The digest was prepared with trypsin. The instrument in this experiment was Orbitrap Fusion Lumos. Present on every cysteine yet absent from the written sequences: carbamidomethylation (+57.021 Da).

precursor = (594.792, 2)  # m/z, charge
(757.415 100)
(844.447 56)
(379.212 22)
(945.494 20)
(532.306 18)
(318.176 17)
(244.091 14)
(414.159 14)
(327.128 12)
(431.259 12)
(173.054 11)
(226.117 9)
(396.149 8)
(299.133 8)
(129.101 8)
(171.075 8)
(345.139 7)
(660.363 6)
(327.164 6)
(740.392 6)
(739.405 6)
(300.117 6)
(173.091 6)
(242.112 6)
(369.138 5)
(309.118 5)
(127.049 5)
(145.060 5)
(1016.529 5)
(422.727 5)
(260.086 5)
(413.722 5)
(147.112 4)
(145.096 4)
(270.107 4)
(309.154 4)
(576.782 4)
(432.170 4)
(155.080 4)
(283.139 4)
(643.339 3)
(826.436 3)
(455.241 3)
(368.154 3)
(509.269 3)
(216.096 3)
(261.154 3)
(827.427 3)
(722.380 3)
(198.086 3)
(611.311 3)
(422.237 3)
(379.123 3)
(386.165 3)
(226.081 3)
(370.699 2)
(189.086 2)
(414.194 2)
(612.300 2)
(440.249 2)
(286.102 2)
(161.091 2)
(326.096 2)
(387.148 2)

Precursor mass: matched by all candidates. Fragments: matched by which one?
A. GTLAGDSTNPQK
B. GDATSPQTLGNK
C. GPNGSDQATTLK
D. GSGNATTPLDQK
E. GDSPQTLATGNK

Candidate B: GDATSPQTLGNK. The counts of b and y ions that match are 1 for A, 16 for B, 2 for C, 2 for D and 6 for E.

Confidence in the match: near certain
Fragment ions:
147.112  y1
261.154  y2
318.176  y3
431.259  y4
532.306  y5
660.363  y6
757.415  y7
379.212  y7^2+
844.447  y8
422.727  y8^2+
945.494  y9
1016.529  y10
173.054  b2
244.091  b3
345.139  b4
432.170  b5
129.101  y1-H2O
643.339  y6-NH3
739.405  y7-H2O
740.392  y7-NH3
370.699  y7-NH3^2+
826.436  y8-H2O
827.427  y8-NH3
413.722  y8-H2O^2+
226.081  b3-H2O
327.128  b4-H2O
414.159  b5-H2O
145.060  a2
216.096  a3
145.096  AT-CO internal
155.080  AT-H2O internal
161.091  TS-CO internal
171.075  TS-H2O internal
173.091  AT internal
189.086  TS internal
226.117  PQ internal
309.154  PQT-H2O internal
327.164  PQT internal
414.194  TSPQ internal
440.249  PQTL internal
611.311  PQTLGN internal